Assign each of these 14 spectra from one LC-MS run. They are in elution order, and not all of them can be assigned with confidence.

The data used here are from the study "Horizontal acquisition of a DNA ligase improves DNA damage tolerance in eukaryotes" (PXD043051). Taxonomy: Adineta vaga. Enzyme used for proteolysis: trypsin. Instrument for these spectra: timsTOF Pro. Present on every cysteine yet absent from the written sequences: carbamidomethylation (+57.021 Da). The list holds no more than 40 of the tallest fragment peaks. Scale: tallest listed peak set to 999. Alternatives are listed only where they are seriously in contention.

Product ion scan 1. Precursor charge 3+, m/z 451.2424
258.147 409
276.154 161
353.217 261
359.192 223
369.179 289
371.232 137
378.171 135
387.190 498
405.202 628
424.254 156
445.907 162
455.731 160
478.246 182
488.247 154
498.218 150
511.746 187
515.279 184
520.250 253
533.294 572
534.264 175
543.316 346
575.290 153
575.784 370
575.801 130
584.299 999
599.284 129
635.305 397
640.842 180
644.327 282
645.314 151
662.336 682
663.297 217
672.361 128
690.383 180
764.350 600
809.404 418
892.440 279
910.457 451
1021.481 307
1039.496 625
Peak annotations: {"584.299": "y9 2+", "662.336": "y5", "405.202": "y3", "1039.496": "y8", "533.294": "y4", "387.190": "y3-H2O", "910.457": "y7", "809.404": "y6", "258.147": "y2-H2O", "575.784": "y9-NH3 2+", "543.316": "b5", "1021.481": "y8-H2O", "644.327": "y5-H2O", "892.440": "y7-H2O", "353.217": "internal LKE-H2O", "520.250": "y8 2+", "359.192": "internal KET", "515.279": "y4-H2O", "640.842": "y10 2+", "690.383": "b6", "276.154": "y2", "455.731": "y7 2+", "424.254": "b4-H2O", "575.290": "y9-H2O 2+", "645.314": "y5-NH3", "371.232": "internal LKE"}
Leading candidate: ALKETFEKEEK
How sure: firm, 99%
Modified residues: none
Theoretical neutral mass: 1350.7031 Da
Precursor mass error: +1.7 ppm
Explained intensity: 75%
Neutral mass: 1350.705 Da

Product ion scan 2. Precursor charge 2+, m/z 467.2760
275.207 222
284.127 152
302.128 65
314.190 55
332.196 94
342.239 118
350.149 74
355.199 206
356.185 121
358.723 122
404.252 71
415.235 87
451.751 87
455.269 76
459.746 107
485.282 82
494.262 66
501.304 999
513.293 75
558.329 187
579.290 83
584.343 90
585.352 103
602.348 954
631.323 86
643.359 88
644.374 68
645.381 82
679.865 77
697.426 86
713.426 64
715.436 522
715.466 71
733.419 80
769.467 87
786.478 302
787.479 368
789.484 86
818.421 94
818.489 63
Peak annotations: {"501.304": "y4", "602.348": "y5", "715.436": "y6", "786.478": "y7", "275.207": "y2", "355.199": "internal PEK", "332.196": "b3", "584.343": "y5-H2O", "415.235": "b4-H2O", "697.426": "y6-H2O", "404.252": "y3", "314.190": "b3-H2O"}
Leading candidate: FALTPEKK
How sure: firm, 99%
Modified residues: none
Theoretical neutral mass: 932.5331 Da
Precursor mass error: +4.6 ppm
Explained intensity: 57%
Neutral mass: 932.537 Da

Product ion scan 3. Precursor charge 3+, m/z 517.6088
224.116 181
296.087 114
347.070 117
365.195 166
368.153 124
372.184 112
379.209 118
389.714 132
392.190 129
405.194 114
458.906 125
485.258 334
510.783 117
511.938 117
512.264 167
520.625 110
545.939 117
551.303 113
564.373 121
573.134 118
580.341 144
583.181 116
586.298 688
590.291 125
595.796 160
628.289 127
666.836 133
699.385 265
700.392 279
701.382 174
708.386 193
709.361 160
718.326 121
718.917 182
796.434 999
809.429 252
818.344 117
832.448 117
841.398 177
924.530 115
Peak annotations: {"796.434": "y6", "586.298": "y4", "485.258": "y3", "699.385": "y5", "224.116": "a2", "512.264": "b4", "365.195": "b3", "389.714": "y6-H2O 2+", "511.938": "prec-NH3 3+", "924.530": "y7"}
Leading candidate: HNIFDKPLTYFR
How sure: firm, 99%
Modified residues: none
Theoretical neutral mass: 1549.8041 Da
Precursor mass error: +0.3 ppm
Explained intensity: 43%
Neutral mass: 1549.805 Da

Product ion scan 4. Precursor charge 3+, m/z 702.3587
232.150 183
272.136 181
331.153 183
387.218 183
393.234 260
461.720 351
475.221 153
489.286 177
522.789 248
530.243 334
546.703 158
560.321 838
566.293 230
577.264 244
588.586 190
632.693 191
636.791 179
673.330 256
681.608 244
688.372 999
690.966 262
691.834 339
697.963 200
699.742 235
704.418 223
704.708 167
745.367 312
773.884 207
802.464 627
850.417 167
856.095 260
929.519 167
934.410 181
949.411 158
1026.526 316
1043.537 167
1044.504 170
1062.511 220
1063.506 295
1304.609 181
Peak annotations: {"688.372": "y6", "560.321": "y5", "1026.526": "y9-NH3", "1062.511": "b9", "272.136": "y2-NH3", "1304.609": "b11", "489.286": "y4", "1044.504": "b9-H2O", "850.417": "b15-H2O 2+", "929.519": "y8", "949.411": "b8", "475.221": "b8 2+"}
Leading candidate: EKVEDSNFLNQLQATVNR
How sure: good, 90%
Modified residues: none
Theoretical neutral mass: 2104.0549 Da
Precursor mass error: -0.3 ppm
Explained intensity: 35%
Neutral mass: 2104.054 Da

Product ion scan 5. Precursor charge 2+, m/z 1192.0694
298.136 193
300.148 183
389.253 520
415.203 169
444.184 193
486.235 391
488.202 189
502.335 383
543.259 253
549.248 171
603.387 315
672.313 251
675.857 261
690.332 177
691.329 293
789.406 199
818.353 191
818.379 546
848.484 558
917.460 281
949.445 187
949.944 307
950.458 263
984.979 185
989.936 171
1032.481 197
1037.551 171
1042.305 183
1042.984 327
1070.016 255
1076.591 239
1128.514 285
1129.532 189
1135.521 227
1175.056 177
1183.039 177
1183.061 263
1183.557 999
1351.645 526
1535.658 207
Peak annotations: {"1183.557": "prec-NH3 2+", "848.484": "y8", "818.379": "b7", "1351.645": "y12", "389.253": "y3", "486.235": "b4", "502.335": "y4", "603.387": "y5", "949.944": "y17 2+ isotope", "917.460": "b8", "1183.061": "prec-H2O 2+", "543.259": "b5", "672.313": "b6-H2O", "1076.591": "y10", "1135.521": "y20 2+", "1535.658": "b13", "1032.481": "b9", "949.445": "y17 2+", "984.979": "y18 2+", "690.332": "b6", "415.203": "b3"}
Leading candidate: IWDAGFQVDCDLDSGTTLNKK
How sure: firm, 99%
Modified residues: only the fixed ones
Theoretical neutral mass: 2382.1162 Da
Precursor mass error: +3.4 ppm
Explained intensity: 64%
Neutral mass: 2382.124 Da

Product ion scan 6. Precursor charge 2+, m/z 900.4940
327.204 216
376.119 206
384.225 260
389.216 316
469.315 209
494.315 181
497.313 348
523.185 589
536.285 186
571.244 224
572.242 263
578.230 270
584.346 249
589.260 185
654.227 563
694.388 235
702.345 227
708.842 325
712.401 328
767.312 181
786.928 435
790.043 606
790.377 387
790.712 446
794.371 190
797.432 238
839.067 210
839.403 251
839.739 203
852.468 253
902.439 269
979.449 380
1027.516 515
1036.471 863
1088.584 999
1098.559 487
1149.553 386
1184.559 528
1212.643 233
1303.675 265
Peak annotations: {"1088.584": "y10", "786.928": "y15 2+", "497.313": "b5", "712.401": "b7", "1303.675": "y12", "384.225": "b4", "584.346": "b6", "694.388": "b7-H2O", "327.204": "b3", "469.315": "a5", "536.285": "y10-NH3 2+"}
Leading candidate: NIVGLSQPLDSESVTLK
How sure: good, 90%
Modified residues: none
Theoretical neutral mass: 1798.9676 Da
Precursor mass error: +3.2 ppm
Explained intensity: 27%
Neutral mass: 1798.973 Da

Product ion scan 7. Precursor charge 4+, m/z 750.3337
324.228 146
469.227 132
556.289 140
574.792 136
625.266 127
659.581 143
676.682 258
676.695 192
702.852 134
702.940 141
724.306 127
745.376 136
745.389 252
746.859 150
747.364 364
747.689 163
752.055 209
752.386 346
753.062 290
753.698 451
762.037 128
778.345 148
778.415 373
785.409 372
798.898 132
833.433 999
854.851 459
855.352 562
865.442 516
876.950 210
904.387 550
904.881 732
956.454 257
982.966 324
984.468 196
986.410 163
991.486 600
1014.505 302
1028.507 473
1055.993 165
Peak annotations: {"904.881": "b14 2+ isotope", "855.352": "b13 2+ isotope", "904.387": "b14 2+", "865.442": "y7", "1028.507": "y8", "854.851": "b13 2+", "778.415": "y6", "702.852": "y11 2+"}
Leading candidate: KEHYYCHLCTSDNVYYSDFDLLR
How sure: good, 90%
Modified residues: only the fixed ones
Theoretical neutral mass: 2997.3062 Da
Precursor mass error: -0.2 ppm
Explained intensity: 32%
Neutral mass: 2997.306 Da

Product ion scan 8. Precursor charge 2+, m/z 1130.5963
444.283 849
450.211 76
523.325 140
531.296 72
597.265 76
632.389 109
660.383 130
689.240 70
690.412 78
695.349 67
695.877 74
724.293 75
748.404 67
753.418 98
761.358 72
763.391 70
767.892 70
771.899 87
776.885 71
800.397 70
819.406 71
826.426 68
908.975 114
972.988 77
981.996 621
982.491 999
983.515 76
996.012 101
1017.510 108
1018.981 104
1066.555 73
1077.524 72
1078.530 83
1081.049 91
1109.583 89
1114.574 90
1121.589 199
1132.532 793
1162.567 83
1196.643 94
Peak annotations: {"982.491": "y17 2+ isotope", "444.283": "y4", "981.996": "y17 2+", "1121.589": "prec-H2O 2+", "523.325": "b5", "660.383": "b6", "908.975": "b16 2+", "632.389": "a6", "1017.510": "y18 2+", "1196.643": "y10", "690.412": "y6", "972.988": "y17-H2O 2+", "450.211": "internal PQHS", "1066.555": "y9-NH3", "776.885": "b14-H2O 2+", "695.349": "b13-H2O 2+"}
Leading candidate: LLAPQHSTTDLETYFVPTVK
How sure: good, 90%
Modified residues: none
Theoretical neutral mass: 2259.1787 Da
Precursor mass error: -0.3 ppm
Explained intensity: 59%
Neutral mass: 2259.178 Da

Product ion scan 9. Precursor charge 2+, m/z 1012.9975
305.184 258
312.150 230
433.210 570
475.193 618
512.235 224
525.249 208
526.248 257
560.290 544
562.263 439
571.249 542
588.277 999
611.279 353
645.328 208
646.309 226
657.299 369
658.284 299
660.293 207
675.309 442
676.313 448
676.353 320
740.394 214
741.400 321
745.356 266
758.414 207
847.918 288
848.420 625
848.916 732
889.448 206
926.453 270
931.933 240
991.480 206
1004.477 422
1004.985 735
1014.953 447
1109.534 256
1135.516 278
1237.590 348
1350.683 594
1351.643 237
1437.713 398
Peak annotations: {"588.277": "b5", "1004.985": "prec-NH3 2+ isotope", "475.193": "b4", "1350.683": "y12", "571.249": "b5-NH3", "675.309": "b6", "1004.477": "prec-NH3 2+", "1437.713": "y13", "657.299": "b6-H2O", "658.284": "b6-NH3", "305.184": "y3"}
Leading candidate: SSWNISPTSTCLCLISAK
How sure: speculative, 30%
Runners-up: SSWNLSPTSTCLCLISAK - speculative, 30%
The sequence fits with Ile and with Leu.
Neutral mass: 2023.980 Da
Likely also present: ESIPFAIMGSNTTLESNGR [z=2] - y5 562.263, b6 645.328, b7 758.414, b8 889.448, y9 991.480

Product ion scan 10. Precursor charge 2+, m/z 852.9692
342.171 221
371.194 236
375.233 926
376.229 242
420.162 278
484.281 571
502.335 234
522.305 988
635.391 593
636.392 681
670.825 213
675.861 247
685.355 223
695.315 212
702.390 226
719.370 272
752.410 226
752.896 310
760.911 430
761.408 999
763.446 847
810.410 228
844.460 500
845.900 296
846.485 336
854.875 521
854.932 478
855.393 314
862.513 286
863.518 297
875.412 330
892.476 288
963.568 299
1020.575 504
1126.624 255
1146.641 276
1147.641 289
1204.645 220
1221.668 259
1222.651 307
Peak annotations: {"522.305": "y4", "375.233": "y3", "763.446": "y6", "635.391": "y5", "484.281": "b5", "1020.575": "y9", "844.460": "prec-NH3 2+", "760.911": "y14 2+", "963.568": "y8", "863.518": "y7 isotope", "862.513": "y7", "1221.668": "y11", "675.861": "y12 2+", "371.194": "internal AIGE", "685.355": "b7", "1204.645": "y11-NH3"}
Leading candidate: IAIGESNGTVQLFTVR
How sure: firm, 99%
Modified residues: none
Theoretical neutral mass: 1703.9206 Da
Precursor mass error: +1.9 ppm
Explained intensity: 48%
Neutral mass: 1703.924 Da

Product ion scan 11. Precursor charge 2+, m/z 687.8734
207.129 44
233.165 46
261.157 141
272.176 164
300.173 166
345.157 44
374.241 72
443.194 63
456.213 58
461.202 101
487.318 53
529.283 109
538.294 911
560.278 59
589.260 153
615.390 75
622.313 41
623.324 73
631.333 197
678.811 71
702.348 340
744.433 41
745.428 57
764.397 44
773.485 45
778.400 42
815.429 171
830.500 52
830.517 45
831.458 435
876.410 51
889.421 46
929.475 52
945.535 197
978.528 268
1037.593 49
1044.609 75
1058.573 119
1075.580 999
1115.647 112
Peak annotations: {"1075.580": "y9", "538.294": "y9 2+", "831.458": "y7", "702.348": "internal PFSEQI", "978.528": "y8", "631.333": "b5", "300.173": "b2", "272.176": "a2", "589.260": "internal PFSEQ", "261.157": "y2", "529.283": "y9-H2O 2+", "461.202": "internal PFSE", "615.390": "y5", "374.241": "y3", "487.318": "y4", "744.433": "y6"}
Leading candidate: LWPFSEQILNK
How sure: firm, 99%
Modified residues: none
Theoretical neutral mass: 1373.7343 Da
Precursor mass error: -1.5 ppm
Explained intensity: 72%
Neutral mass: 1373.732 Da
Likely also present: IFAVDGTALTVLR [z=2] - y8 830.517, y9 945.535, y10 1044.609, y11 1115.647

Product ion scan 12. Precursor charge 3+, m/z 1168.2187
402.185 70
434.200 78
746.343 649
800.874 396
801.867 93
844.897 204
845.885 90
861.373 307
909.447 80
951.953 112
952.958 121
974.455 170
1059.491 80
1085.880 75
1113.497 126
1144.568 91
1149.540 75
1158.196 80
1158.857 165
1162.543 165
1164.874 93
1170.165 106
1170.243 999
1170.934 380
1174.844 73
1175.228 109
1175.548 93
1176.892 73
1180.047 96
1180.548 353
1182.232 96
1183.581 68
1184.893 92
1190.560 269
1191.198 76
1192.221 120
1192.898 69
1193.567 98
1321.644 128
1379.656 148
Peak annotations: {"746.343": "y7", "800.874": "y15 2+", "861.373": "y8", "974.455": "y9", "1162.543": "prec-NH3 3+", "1321.644": "b24 2+", "1113.497": "y20 2+", "951.953": "b17 2+", "1180.047": "b21 2+", "1144.568": "y11", "434.200": "y4", "402.185": "b3"}
Leading candidate: ICQPSSGVHVVLPDYYSPNNMGLLDPNTSDGR
How sure: good, 90%
Modified residues: only the fixed ones
Theoretical neutral mass: 3501.6293 Da
Precursor mass error: +1.4 ppm
Explained intensity: 35%
Neutral mass: 3501.634 Da

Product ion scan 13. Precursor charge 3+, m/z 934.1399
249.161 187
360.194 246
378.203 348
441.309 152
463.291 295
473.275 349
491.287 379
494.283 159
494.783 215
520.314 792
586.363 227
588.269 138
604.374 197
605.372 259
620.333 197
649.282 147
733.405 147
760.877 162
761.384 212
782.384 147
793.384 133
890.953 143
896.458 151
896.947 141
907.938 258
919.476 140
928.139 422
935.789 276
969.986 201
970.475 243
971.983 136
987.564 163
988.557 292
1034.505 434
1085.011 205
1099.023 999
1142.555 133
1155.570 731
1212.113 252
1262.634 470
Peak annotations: {"1099.023": "y18 2+", "520.314": "y4", "1155.570": "y19 2+", "1262.634": "y21 2+", "1034.505": "y17 2+", "928.139": "prec-H2O 3+", "491.287": "b4", "473.275": "b4-H2O", "378.203": "b3", "463.291": "a4", "1212.113": "y20 2+", "360.194": "b3-H2O", "586.363": "b5-H2O", "969.986": "y16 2+", "604.374": "b5", "249.161": "a2", "987.564": "y8", "494.283": "y8 2+", "896.458": "y15 2+"}
Leading candidate: LYTLIEEFDRPFSSDPEQIPLYK
How sure: good, 90%
Modified residues: none
Theoretical neutral mass: 2799.4007 Da
Precursor mass error: -1.0 ppm
Explained intensity: 64%
Neutral mass: 2799.398 Da

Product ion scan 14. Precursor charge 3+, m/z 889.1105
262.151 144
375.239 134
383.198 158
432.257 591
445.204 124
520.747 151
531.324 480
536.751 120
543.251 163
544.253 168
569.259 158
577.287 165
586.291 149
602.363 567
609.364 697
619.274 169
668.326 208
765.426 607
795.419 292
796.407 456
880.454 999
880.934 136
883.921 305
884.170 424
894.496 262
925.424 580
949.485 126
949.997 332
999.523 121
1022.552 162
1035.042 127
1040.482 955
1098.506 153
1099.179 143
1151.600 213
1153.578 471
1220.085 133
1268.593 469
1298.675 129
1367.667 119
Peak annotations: {"880.454": "y8", "1040.482": "y9", "609.364": "b6", "765.426": "y7", "432.257": "y4", "602.363": "y6", "531.324": "y5", "1153.578": "y10", "1268.593": "y11", "795.419": "b8", "894.496": "b9", "1151.600": "b11", "577.287": "y10 2+", "1022.552": "b10", "569.259": "internal PEGVGE", "1098.506": "y20-NH3 2+", "520.747": "y9 2+", "262.151": "y2", "375.239": "y3", "1220.085": "y22 2+", "1298.675": "b12", "1367.667": "y12"}
Leading candidate: ILPEGVGEVQEFVDICDYAVGLSR
How sure: firm, 99%
Modified residues: only the fixed ones
Theoretical neutral mass: 2664.3105 Da
Precursor mass error: -0.3 ppm
Explained intensity: 67%
Neutral mass: 2664.310 Da